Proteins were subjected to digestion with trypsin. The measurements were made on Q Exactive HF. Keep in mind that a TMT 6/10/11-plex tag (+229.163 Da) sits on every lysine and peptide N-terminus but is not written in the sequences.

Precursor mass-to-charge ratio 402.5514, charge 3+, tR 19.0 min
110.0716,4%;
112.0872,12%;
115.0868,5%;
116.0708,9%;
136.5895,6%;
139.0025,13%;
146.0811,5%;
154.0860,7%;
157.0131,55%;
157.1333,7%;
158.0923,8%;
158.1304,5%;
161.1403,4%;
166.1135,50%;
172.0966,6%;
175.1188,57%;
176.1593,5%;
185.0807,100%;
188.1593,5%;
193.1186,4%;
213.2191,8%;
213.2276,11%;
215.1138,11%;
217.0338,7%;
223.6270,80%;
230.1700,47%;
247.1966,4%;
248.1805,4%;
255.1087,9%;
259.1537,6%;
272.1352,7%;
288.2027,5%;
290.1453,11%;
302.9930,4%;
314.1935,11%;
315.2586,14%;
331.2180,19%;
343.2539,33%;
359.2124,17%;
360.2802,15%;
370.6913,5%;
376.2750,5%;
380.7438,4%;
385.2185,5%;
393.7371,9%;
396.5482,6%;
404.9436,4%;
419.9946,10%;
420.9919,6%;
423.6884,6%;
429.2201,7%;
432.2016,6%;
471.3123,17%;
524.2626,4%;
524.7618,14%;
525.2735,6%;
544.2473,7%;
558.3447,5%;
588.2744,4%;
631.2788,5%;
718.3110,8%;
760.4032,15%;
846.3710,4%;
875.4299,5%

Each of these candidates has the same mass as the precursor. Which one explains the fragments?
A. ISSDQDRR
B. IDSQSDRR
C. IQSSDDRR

C fits best.

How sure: 99%
What each peak is: immonium R-NH3 112.09, y1-NH3 158.09, y2^2+ 166.11, y1 175.12, y3-NH3^2+ 215.11, y3^2+ 223.63, cleaved tag 230.17, y4-H2O^2+ 272.14, y2-NH3 314.19, a1 315.26, y2 331.22, b1 343.25, precursor-H2O^3+ 396.55, y7-NH3^2+ 423.69, y3-NH3 429.22, y7^2+ 432.20, b2 471.31, y4-NH3 544.25, b3 558.34, y5-NH3 631.28, y6-NH3 718.31, b5 760.40, y7-NH3 846.37, b6 875.43